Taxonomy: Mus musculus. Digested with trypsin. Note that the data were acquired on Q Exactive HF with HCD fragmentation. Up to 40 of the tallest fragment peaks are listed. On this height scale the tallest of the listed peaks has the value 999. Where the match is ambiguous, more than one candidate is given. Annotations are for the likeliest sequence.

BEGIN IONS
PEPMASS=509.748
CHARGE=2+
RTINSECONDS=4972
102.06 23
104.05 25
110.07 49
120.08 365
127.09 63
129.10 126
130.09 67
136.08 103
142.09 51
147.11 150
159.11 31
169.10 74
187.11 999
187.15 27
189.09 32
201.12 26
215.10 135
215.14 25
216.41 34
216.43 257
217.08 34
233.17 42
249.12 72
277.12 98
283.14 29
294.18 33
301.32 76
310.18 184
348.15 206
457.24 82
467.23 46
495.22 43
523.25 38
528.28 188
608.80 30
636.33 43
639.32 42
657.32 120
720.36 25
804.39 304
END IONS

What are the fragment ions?
- 102.06: imm E
- 120.08: imm F
- 129.10: y1-H2O
- 130.09: y1-NH3
- 136.08: imm Y
- 147.11: y1
- 187.11: a2
- 215.10: b2
- 249.12: int(FE-CO)
- 277.12: int(FE)
- 310.18: y2
- 348.15: int(FEA)
- 457.24: y3
- 495.22: int(FEAF)
- 528.28: y4
- 639.32: y5-H2O
- 657.32: y5
- 804.39: y6

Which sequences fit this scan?
* DVFEAFYK [99%]

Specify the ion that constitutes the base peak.
m/z 187.11 corresponds to a2, i.e. the first 2 residues (DV), charge 1+, minus CO.